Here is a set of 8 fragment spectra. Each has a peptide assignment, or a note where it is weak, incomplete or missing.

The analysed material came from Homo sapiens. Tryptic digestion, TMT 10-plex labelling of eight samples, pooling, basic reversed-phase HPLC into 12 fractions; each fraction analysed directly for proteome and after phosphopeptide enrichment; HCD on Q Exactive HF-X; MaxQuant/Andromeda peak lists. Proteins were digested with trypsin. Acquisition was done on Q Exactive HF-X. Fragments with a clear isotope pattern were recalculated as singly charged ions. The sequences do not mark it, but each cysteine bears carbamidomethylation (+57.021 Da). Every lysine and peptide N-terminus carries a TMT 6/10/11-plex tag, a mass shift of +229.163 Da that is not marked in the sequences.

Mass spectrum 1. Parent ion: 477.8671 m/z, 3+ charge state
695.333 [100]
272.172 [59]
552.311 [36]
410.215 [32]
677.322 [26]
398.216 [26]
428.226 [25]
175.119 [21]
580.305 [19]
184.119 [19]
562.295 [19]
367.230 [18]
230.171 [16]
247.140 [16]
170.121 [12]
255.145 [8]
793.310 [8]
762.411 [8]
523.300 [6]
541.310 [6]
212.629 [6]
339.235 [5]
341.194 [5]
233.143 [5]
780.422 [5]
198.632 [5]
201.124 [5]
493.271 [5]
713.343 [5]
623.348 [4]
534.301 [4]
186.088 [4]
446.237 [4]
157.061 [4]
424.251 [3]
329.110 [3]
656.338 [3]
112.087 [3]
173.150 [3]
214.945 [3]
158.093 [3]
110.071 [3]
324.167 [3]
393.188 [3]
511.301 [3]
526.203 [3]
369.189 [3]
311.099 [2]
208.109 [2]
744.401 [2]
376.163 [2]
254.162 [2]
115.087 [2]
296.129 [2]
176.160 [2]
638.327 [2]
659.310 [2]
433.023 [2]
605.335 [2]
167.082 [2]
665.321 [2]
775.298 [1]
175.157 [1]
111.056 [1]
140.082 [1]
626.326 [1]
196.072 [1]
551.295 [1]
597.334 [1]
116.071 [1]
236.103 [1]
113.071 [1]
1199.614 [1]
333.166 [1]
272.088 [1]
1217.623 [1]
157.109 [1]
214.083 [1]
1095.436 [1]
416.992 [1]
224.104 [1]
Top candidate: HGS[Phospho]SDISS[Phospho]PR
Reliability: almost certain, 98%
Mods: phosphorylation on S3 and phosphorylation on S8
Share of listed intensity explained: 57%
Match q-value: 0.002
Organism: Homo sapiens
Observed mass: 1430.579 Da
Fragment ions: [(175.119, "y1"), (272.172, "y2"), (526.203, "y4"), (367.230, "b1"), (184.119, "b1(2+)"), (424.251, "b2"), (212.629, "b2(2+)"), (296.129, "b3(2+)"), (793.310, "b5"), (157.109, "y1-H2O"), (158.093, "y1-NH3"), (254.162, "y2-H2O"), (255.145, "y2-NH3"), (341.194, "y3-H3PO4"), (428.226, "y4-H3PO4"), (541.310, "y5-H3PO4"), (656.338, "y6-H3PO4"), (493.271, "b3-H3PO4"), (247.140, "b3-H3PO4(2+)"), (580.305, "b4-H3PO4"), (695.333, "b5-H3PO4"), (775.298, "b5-H2O"), (339.235, "a1"), (201.124, "internal IS"), (110.071, "Imm-H"), (112.087, "Imm-R-NH3"), (230.171, "cleaved tag")]

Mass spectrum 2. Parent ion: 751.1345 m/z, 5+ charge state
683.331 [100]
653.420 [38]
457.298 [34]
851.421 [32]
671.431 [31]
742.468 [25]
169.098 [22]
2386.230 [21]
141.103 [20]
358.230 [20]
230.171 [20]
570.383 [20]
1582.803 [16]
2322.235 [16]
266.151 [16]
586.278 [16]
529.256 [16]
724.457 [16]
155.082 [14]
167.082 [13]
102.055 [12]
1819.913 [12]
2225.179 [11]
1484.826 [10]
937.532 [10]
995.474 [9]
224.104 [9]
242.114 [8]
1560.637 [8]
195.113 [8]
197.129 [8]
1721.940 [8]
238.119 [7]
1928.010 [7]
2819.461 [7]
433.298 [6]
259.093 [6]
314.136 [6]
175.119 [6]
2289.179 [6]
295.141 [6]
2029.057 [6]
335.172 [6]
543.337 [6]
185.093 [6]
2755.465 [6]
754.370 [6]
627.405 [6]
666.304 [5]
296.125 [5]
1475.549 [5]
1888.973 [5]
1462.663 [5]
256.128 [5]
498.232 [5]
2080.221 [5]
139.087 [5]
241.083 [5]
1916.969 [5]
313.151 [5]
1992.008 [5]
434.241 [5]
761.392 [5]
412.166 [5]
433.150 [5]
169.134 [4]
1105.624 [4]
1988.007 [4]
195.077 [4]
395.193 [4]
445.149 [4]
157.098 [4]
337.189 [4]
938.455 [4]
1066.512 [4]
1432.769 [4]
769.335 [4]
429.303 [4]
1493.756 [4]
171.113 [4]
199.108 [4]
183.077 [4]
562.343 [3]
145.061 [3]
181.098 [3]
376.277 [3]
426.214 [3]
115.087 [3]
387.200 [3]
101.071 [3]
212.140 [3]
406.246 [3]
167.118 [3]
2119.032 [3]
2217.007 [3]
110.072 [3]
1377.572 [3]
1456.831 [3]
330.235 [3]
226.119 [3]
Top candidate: QVLTAPGS[Phospho]AGQPRS[Phospho]EDEDSLEEAGSPAPGPCPR
Reliability: about even, 40%
Competing matches: QVLTAPGS[Phospho]AGQPRSEDEDS[Phospho]LEEAGSPAPGPCPR - less likely, 30%; QVLTAPGSAGQPRS[Phospho]EDEDS[Phospho]LEEAGSPAPGPCPR - less likely, 15%
The peaks do not settle the modification site.
Organism: Homo sapiens
Observed mass: 3750.636 Da
Fragment ions for the leading candidate: [(175.119, "y1"), (529.256, "y4"), (586.278, "y5"), (683.331, "y6"), (754.370, "y7"), (851.421, "y8"), (426.214, "y8(2+)"), (938.455, "y9"), (995.474, "y10"), (1066.512, "y11"), (358.230, "b1"), (457.298, "b2"), (570.383, "b3"), (671.431, "b4"), (742.468, "b5"), (666.304, "y6-NH3"), (653.420, "b4-H2O"), (724.457, "b5-H2O"), (2217.007, "b19-H3PO4"), (330.235, "a1"), (429.303, "a2"), (141.103, "internal AP-CO"), (145.061, "internal GS"), (155.082, "internal PG"), (157.098, "internal SP-CO"), (167.082, "internal SP-H2O"), (169.098, "internal AP"), (185.093, "internal SP"), (224.104, "internal GSP-H2O"), (226.119, "internal QP"), (238.119, "internal SPA-H2O"), (241.083, "internal EE-H2O"), (242.114, "internal GSP"), (256.128, "internal SPA"), (259.093, "internal EE"), (266.151, "internal PAP"), (313.151, "internal AGSP"), (412.166, "internal PGPC"), (101.071, "Imm-Q"), (102.055, "Imm-E"), (230.171, "cleaved tag")]

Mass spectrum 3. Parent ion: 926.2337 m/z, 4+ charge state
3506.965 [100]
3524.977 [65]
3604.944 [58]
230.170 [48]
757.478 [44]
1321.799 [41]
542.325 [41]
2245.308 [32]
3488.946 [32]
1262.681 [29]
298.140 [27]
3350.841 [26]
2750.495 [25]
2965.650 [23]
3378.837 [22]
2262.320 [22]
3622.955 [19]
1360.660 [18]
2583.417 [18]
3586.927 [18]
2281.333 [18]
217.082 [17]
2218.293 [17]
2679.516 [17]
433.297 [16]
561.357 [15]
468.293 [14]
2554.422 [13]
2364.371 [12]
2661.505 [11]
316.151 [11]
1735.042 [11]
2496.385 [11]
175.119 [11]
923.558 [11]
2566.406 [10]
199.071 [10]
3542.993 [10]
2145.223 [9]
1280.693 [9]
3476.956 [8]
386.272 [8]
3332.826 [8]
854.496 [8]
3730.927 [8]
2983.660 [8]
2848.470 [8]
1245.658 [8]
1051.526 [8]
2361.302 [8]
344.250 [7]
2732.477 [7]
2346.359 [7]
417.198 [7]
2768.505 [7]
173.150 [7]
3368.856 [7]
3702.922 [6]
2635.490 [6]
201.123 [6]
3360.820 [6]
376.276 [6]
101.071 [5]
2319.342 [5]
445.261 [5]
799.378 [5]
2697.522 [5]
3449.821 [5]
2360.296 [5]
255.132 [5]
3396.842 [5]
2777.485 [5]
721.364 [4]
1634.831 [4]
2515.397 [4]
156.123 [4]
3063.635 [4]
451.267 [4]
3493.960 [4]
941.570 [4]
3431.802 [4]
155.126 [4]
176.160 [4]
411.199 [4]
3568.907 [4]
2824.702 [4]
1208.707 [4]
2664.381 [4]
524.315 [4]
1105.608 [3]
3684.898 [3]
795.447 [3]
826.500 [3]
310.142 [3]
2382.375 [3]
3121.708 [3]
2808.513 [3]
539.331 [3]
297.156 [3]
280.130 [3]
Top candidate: RSS[Phospho]PSARPPDVPGQQPQAAKSPS[Phospho]PVQGK
Reliability: about even, 45%
Competing matches: RSS[Phospho]PSARPPDVPGQQPQAAKS[Phospho]PSPVQGK - less likely, 25%; RS[Phospho]SPSARPPDVPGQQPQAAKSPS[Phospho]PVQGK - less likely, 10%; none of these - less likely, 20%
The peaks do not settle the modification site.
Observed mass: 3700.906 Da
Fragment ions for the leading candidate: [(376.276, "y1"), (433.297, "y2"), (561.357, "y3"), (757.478, "y5"), (386.272, "b1"), (1051.526, "b7"), (1360.660, "b10"), (826.500, "y6-H3PO4"), (923.558, "y7-H3PO4"), (795.447, "y11-H2O(2+)"), (1735.042, "y13-H3PO4"), (2145.223, "y17-H3PO4"), (542.325, "b3-H3PO4"), (1262.681, "b10-H3PO4"), (721.364, "b11-H2O(2+)"), (2496.385, "b20-H3PO4"), (2583.417, "b21-H3PO4"), (2664.381, "b21-NH3"), (297.156, "internal PQA"), (310.142, "internal PPD"), (411.199, "internal PGQQ"), (101.071, "Imm-Q"), (230.170, "cleaved tag")]

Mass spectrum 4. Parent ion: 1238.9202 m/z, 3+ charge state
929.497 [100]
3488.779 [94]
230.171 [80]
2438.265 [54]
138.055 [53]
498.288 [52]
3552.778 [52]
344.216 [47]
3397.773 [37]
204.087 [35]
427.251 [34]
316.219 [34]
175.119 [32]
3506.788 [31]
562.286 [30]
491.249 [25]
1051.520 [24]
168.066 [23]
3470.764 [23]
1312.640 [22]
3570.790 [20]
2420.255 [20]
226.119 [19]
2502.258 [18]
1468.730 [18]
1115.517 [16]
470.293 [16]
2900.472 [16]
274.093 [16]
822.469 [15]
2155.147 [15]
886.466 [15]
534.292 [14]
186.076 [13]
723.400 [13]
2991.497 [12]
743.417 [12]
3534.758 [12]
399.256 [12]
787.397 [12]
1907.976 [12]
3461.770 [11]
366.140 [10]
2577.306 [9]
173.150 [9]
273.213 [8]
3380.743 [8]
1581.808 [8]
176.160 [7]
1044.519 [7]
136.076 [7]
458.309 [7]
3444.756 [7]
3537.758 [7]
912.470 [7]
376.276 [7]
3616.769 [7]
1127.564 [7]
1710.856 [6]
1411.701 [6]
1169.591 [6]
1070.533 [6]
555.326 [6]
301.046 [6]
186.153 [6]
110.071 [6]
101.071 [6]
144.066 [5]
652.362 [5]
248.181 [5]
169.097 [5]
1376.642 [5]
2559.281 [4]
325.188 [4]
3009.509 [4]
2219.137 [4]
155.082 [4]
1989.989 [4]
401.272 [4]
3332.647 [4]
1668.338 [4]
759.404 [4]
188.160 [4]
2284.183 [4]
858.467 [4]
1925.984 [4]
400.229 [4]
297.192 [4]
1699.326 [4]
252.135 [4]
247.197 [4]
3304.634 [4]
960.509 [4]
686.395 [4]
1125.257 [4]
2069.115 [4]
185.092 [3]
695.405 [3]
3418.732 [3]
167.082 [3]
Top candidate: NM[Oxidation]APGAVCS[Phospho]PGESKELGVGQM[Oxidation]DWGNNLGLR
Reliability: highly likely, 90%
Mods: oxidation on M2, phosphorylation on S9 and oxidation on M21
Share of listed intensity explained: 51%
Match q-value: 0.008
Organism: Homo sapiens
Observed mass: 3713.739 Da
Fragment ions: [(175.119, "y1"), (458.309, "y4"), (686.395, "y6"), (743.417, "y7"), (929.497, "y8"), (1044.519, "y9"), (1376.642, "y12"), (2219.137, "y18"), (2502.258, "y21"), (344.216, "b1"), (491.249, "b2"), (562.286, "b3"), (787.397, "b6"), (886.466, "b7"), (555.326, "y5-NH3"), (912.470, "y8-NH3"), (1127.564, "y10-CH4SO"), (1312.640, "y12-CH4SO"), (1411.701, "y13-CH4SO"), (1468.730, "y14-CH4SO"), (1581.808, "y15-CH4SO"), (1710.856, "y16-CH4SO"), (2155.147, "y18-CH4SO"), (2284.183, "y19-CH4SO"), (2438.265, "y21-CH4SO"), (427.251, "b2-CH4SO"), (498.288, "b3-CH4SO"), (652.362, "b5-CH4SO"), (723.400, "b6-CH4SO"), (822.469, "b7-CH4SO"), (1115.517, "b9-H3PO4"), (316.219, "a1"), (534.292, "a3"), (759.404, "a6"), (858.467, "a7"), (226.119, "internal APG"), (325.188, "internal PGAV"), (101.071, "Imm-Q"), (230.171, "cleaved tag")]

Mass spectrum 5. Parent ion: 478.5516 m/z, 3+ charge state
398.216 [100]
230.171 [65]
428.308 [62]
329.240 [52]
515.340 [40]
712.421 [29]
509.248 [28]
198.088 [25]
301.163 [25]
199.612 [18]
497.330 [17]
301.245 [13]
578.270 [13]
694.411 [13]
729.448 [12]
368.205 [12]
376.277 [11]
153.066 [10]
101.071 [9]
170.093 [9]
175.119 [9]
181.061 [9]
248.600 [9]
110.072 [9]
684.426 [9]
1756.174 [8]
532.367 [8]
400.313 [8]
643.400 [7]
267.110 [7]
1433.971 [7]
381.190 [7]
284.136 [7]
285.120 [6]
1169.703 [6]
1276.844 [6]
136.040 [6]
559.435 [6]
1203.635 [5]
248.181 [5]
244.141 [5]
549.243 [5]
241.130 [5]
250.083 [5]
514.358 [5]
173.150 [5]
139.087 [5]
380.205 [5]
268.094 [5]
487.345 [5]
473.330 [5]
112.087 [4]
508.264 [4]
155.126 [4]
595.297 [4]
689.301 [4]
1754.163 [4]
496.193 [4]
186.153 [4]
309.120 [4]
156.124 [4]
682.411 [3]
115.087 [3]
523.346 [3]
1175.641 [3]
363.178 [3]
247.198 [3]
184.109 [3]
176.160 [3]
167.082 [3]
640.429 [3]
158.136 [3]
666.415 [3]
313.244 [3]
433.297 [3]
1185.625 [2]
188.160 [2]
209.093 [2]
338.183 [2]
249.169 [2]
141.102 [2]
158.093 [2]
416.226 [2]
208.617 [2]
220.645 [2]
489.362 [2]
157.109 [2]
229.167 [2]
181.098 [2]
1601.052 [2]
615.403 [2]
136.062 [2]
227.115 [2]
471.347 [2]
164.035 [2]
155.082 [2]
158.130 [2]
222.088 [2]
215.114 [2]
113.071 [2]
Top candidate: VVSQS[Phospho]QPGS[Phospho]R
Reliability: highly likely, 95%
Mods: phosphorylation on S5 and phosphorylation on S9
Share of listed intensity explained: 55%
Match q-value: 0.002
Organism: Homo sapiens
Observed mass: 1432.633 Da
Fragment ions: [(175.119, "y1"), (496.193, "y4"), (248.600, "y4(2+)"), (329.240, "b1"), (428.308, "b2"), (515.340, "b3"), (643.400, "b4"), (157.109, "y1-H2O"), (158.093, "y1-NH3"), (244.141, "y2-H3PO4"), (301.163, "y3-H3PO4"), (398.216, "y4-H3PO4"), (199.612, "y4-H3PO4(2+)"), (497.330, "b3-H2O"), (712.421, "b5-H3PO4"), (301.245, "a1"), (400.313, "a2"), (487.345, "a3"), (615.403, "a4"), (155.082, "internal PG"), (101.071, "Imm-Q"), (112.087, "Imm-R-NH3"), (230.171, "cleaved tag")]

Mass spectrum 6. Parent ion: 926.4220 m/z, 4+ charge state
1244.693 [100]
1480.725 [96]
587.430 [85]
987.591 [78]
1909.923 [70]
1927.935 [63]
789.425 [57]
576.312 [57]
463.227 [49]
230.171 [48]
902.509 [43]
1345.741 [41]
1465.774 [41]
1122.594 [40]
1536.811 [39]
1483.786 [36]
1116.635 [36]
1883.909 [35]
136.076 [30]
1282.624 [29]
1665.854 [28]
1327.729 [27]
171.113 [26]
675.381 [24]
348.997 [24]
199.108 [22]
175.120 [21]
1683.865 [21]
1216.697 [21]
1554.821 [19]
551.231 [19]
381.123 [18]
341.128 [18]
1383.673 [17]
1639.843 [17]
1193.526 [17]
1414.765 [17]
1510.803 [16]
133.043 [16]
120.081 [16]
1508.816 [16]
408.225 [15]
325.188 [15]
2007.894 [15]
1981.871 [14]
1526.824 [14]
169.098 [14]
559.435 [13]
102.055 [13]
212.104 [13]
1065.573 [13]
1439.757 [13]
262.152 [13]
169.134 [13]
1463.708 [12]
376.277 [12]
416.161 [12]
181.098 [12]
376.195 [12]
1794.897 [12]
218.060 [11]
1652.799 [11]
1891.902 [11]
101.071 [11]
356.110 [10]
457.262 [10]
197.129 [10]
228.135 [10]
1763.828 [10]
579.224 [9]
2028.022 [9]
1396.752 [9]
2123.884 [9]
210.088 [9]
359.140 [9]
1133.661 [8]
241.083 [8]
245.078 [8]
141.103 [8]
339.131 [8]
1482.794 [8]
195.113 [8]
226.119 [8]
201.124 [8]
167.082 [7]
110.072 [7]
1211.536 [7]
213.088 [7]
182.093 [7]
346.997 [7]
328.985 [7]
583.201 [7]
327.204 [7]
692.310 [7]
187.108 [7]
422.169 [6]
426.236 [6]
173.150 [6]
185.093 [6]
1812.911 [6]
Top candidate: KPSTDEQTS[Phospho]S[Phospho]AEEDVPTCGYLNVLSNSR
Reliability: highly likely, 90%
Competing matches: KPSTDEQT[Phospho]SS[Phospho]AEEDVPTCGYLNVLSNSR - less likely, 5%
The peaks do not settle the modification site.
Mods: phosphorylation on S9 and phosphorylation on S10
Share of listed intensity explained: 60%
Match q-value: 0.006
Organism: Homo sapiens
Observed mass: 3701.659 Da
Fragment ions for the leading candidate: [(175.120, "y1"), (262.152, "y2"), (376.195, "y3"), (463.227, "y4"), (576.312, "y5"), (675.381, "y6"), (789.425, "y7"), (902.509, "y8"), (1065.573, "y9"), (1122.594, "y10"), (1282.624, "y11"), (1383.673, "y12"), (1480.725, "y13"), (587.430, "b1"), (987.591, "b5"), (1116.635, "b6"), (1244.693, "b7"), (1345.741, "b8"), (2123.884, "b14"), (1463.708, "y13-NH3"), (1327.729, "b8-H2O"), (1414.765, "b9-H3PO4"), (1652.799, "b11-H3PO4"), (559.435, "a1"), (1216.697, "a7"), (167.082, "internal PS-H2O"), (169.134, "internal VP-CO"), (171.113, "internal PT-CO"), (181.098, "internal PT-H2O"), (185.093, "internal PS"), (197.129, "internal VP"), (199.108, "internal PT"), (201.124, "internal LS"), (218.060, "internal CG"), (228.135, "internal LN"), (245.078, "internal DE"), (327.204, "internal LNV"), (341.128, "internal PTC-H2O"), (359.140, "internal PTC"), (381.123, "internal CGY"), (416.161, "internal PTCG"), (579.224, "internal PTCGY"), (692.310, "internal PTCGYL"), (101.071, "Imm-Q"), (102.055, "Imm-E"), (133.043, "Imm-C(cam)"), (136.076, "Imm-Y"), (230.171, "cleaved tag")]

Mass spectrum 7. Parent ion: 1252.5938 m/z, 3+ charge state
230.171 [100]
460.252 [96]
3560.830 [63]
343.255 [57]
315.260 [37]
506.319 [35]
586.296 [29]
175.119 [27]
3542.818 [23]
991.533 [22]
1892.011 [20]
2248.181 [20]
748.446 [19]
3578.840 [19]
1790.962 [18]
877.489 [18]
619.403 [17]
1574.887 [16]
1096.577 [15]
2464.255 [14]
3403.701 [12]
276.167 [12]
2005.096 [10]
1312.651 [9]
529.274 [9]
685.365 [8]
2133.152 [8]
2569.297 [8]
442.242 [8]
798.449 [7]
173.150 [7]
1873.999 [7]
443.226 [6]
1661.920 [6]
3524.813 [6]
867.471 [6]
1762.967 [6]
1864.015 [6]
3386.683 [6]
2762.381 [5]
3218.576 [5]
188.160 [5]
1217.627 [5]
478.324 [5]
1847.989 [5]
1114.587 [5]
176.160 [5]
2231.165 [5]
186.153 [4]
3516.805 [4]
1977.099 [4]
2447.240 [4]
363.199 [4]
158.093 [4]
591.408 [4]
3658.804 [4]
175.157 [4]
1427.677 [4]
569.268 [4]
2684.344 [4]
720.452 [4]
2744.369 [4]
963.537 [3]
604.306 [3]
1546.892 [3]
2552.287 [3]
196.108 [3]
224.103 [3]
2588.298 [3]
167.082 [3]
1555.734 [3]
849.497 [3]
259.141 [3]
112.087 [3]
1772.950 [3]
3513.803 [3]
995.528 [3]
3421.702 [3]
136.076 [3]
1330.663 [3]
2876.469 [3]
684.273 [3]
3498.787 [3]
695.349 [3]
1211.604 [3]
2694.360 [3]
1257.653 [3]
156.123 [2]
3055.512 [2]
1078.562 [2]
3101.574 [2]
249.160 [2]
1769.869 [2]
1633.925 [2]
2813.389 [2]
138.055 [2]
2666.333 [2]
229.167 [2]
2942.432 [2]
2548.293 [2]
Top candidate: IYLEENPEKSETIQDT[Phospho]DTQSLVGS[Phospho]PSTR
Reliability: about even, 50%
Competing matches: IYLEENPEKSETIQDTDTQS[Phospho]LVGS[Phospho]PSTR - about even, 45%; IYLEENPEKSETIQDTDT[Phospho]QSLVGS[Phospho]PSTR - less likely, 5%
The peaks do not settle the modification site.
Organism: Homo sapiens
Observed mass: 3754.760 Da
Fragment ions for the leading candidate: [(175.119, "y1"), (276.167, "y2"), (363.199, "y3"), (460.252, "y4"), (684.273, "y6"), (343.255, "b1"), (506.319, "b2"), (619.403, "b3"), (748.446, "b4"), (877.489, "b5"), (991.533, "b6"), (1217.627, "b8"), (1574.887, "b9"), (1661.920, "b10"), (1790.962, "b11"), (1892.011, "b12"), (2005.096, "b13"), (2133.152, "b14"), (2248.181, "b15"), (158.093, "y1-NH3"), (259.141, "y2-NH3"), (442.242, "y4-H2O"), (443.226, "y4-NH3"), (529.274, "y5-H3PO4"), (586.296, "y6-H3PO4"), (685.365, "y7-H3PO4"), (798.449, "y8-H3PO4"), (1114.587, "y11-H3PO4"), (1772.950, "b11-H2O"), (1873.999, "b12-H2O"), (2231.165, "b15-NH3"), (2762.381, "b20-H3PO4"), (3055.512, "b22-NH3"), (315.260, "a1"), (478.324, "a2"), (591.408, "a3"), (720.452, "a4"), (849.497, "a5"), (963.537, "a6"), (1546.892, "a9"), (1633.925, "a10"), (1762.967, "a11"), (1864.015, "a12"), (1977.099, "a13"), (112.087, "Imm-R-NH3"), (136.076, "Imm-Y"), (230.171, "cleaved tag")]

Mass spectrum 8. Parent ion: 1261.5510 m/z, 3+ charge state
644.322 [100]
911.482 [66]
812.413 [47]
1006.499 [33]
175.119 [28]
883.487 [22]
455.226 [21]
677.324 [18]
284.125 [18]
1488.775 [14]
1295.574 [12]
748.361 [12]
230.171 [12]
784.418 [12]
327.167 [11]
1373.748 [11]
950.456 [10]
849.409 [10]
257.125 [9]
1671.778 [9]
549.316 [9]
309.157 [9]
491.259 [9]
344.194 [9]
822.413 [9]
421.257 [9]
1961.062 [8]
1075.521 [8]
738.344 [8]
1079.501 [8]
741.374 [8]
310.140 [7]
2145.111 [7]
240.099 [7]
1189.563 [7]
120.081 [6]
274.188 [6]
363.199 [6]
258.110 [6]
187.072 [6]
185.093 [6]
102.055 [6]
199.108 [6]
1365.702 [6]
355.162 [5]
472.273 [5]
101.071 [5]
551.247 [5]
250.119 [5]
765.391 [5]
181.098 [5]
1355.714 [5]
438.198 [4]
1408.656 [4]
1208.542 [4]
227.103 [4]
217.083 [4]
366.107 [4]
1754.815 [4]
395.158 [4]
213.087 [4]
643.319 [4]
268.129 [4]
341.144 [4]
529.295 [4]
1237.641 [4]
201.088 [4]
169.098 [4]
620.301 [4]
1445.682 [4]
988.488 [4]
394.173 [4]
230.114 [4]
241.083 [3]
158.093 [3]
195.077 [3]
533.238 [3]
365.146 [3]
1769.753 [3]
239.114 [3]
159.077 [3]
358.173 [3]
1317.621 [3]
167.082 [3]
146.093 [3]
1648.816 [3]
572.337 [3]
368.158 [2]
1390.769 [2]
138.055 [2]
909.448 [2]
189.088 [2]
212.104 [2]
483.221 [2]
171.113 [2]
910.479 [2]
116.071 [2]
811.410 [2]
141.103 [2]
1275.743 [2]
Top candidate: GGQGDPAVPTQQPADPST[Phospho]PEQQNS[Phospho]PSGSEQFVR
Reliability: about even, 60%
Competing matches: GGQGDPAVPTQQPADPS[Phospho]TPEQQNS[Phospho]PSGSEQFVR - about even, 40%
The peaks do not settle the modification site.
Organism: Homo sapiens
Observed mass: 3781.631 Da
Fragment ions for the leading candidate: [(175.119, "y1"), (274.188, "y2"), (421.257, "y3"), (549.316, "y4"), (765.391, "y6"), (822.413, "y7"), (909.448, "y8"), (455.226, "y8(2+)"), (1006.499, "y9"), (1769.753, "y15"), (472.273, "b3"), (529.295, "b4"), (644.322, "b5"), (741.374, "b6"), (812.413, "b7"), (911.482, "b8"), (1237.641, "b11"), (1365.702, "b12"), (1648.816, "b15"), (158.093, "y1-NH3"), (748.361, "y6-NH3"), (988.488, "y9-H2O"), (1075.521, "y10-H3PO4"), (1189.563, "y11-H3PO4"), (1317.621, "y12-H3PO4"), (1445.682, "y13-H3PO4"), (1671.778, "y15-H3PO4"), (784.418, "a7"), (883.487, "a8"), (141.103, "internal PA-CO"), (159.077, "internal AD-CO"), (167.082, "internal PS-H2O"), (169.098, "internal PA"), (171.113, "internal AV"), (181.098, "internal PT-H2O"), (185.093, "internal PS"), (187.072, "internal AD"), (189.088, "internal SE-CO"), (199.108, "internal PT"), (212.104, "internal TQ-H2O"), (213.087, "internal DP"), (217.083, "internal SE"), (227.103, "internal PE"), (230.114, "internal TQ"), (240.099, "internal EQ-H2O"), (257.125, "internal QQ"), (258.110, "internal EQ"), (284.125, "internal DPA"), (309.157, "internal PTQ-H2O"), (327.167, "internal PTQ"), (341.144, "internal GDPA"), (355.162, "internal PEQ"), (358.173, "internal TQQ"), (366.107, "internal PST[Phospho]"), (483.221, "internal PEQQ"), (101.071, "Imm-Q"), (102.055, "Imm-E"), (120.081, "Imm-F"), (230.171, "cleaved tag")]